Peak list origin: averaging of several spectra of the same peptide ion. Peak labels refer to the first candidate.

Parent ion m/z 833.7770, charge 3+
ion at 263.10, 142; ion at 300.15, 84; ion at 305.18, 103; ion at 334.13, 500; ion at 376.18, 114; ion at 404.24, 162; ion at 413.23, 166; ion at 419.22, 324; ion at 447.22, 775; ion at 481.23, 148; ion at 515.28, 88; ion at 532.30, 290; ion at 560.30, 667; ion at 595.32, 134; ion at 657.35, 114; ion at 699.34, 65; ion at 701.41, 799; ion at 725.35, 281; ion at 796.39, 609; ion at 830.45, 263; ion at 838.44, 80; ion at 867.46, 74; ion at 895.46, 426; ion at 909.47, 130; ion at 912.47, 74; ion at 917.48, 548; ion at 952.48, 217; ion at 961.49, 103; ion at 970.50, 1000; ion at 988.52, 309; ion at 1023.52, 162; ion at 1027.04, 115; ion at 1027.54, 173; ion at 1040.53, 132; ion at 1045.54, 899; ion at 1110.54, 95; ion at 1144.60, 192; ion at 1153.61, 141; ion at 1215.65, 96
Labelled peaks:
m/z 970.50: y21++
m/z 1045.54: y11
m/z 701.41: y7
m/z 447.22: b4
m/z 560.30: b5
m/z 917.48: y9
m/z 334.13: b3
m/z 419.22: a4
m/z 988.52: y10
m/z 532.30: a5
m/z 830.45: y8
m/z 1144.60: y12
m/z 1027.54: y11-H2O
m/z 413.23: internal-DAIL
m/z 404.24: y4
m/z 481.23: internal-PPGTGA
m/z 263.10: b2
m/z 1153.61: b12
m/z 1040.53: b11
m/z 1027.04: y22++
m/z 657.35: b6
m/z 305.18: y3
m/z 961.49: y21-H2O++
m/z 1215.65: y13
m/z 300.15: internal-DAI
m/z 912.47: b9
Assignment: FDAILPPGTGAIMAVGASEPTVVGTK (99%)
Explained intensity: 77% | Bond coverage: 17 of 25

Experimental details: In terms of species, the sample is from Zea mays. Peptide fragmentation: CID.